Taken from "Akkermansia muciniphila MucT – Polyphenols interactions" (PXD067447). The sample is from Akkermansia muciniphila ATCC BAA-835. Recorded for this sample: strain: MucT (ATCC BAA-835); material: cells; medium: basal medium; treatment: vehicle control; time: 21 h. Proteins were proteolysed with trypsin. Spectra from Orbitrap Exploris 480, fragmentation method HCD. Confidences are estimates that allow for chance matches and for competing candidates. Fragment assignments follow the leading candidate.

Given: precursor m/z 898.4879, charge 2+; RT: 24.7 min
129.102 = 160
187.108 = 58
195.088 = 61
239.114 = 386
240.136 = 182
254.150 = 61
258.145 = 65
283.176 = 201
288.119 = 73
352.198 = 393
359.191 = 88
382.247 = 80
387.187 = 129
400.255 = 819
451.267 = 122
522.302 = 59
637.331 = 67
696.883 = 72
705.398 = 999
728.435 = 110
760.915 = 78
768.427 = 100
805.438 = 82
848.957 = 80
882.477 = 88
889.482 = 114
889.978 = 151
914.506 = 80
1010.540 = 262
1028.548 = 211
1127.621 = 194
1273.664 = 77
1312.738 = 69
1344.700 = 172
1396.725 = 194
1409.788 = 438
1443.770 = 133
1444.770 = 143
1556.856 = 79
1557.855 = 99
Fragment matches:
* 129.102 = y1-H2O
* 187.108 = b2
* 240.136 = b3-H2O
* 254.150 = PGV internal
* 258.145 = b3
* 283.176 = PGK internal
* 288.119 = SAE internal
* 359.191 = a4
* 382.247 = y4-H2O
* 387.187 = b4
* 400.255 = y4
* 696.883 = y13-NH3++
* 705.398 = y13++
* 728.435 = y7
* 760.915 = y14-H2O++
* 768.427 = b8
* 805.438 = y15++
* 848.957 = y16++
* 882.477 = b9
* 889.482 = precursor-H2O++
* 889.978 = precursor-NH3++
* 914.506 = y8
* 1010.540 = y9-H2O
* 1028.548 = y9
* 1127.621 = y10
* 1312.738 = y12
* 1396.725 = b13
* 1409.788 = y13
Proposed sequence: VSAEPGKVNWSLQPGVK
Match confidence: very high, 99%
Molecular formula: C81H130N22O24 | Calculated monoisotopic mass: 1794.9628 Da | Matched intensity: 75% | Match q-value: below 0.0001 | From protein: Serine/threonine protein kinase (Amuc_0196, B2UM91) | Residues: 377-393 | Protein's organism: Akkermansia muciniphila | Neutral mass: 1794.961 Da